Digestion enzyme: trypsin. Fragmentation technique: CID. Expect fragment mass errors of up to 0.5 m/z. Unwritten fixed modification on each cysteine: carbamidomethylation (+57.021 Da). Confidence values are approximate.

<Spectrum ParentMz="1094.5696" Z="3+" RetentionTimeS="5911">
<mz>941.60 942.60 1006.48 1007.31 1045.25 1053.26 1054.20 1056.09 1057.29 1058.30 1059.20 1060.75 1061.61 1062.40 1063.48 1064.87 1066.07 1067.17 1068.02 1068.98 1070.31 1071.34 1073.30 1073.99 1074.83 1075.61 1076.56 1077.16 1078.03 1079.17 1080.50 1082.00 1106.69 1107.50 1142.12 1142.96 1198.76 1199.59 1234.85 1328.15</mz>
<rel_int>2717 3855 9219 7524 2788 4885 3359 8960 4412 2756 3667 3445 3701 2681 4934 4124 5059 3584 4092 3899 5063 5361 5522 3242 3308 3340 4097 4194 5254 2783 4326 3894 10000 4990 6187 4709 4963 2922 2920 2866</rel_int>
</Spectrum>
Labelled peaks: 1006.48 y19 2+ | 1056.09 y20 2+ | 1106.69 y21 2+ | 1142.12 y22 2+ | 1198.76 y23 2+
Top hit: SAVTQAADAALATVEPVAQAAEELRAETAALSR (0.60)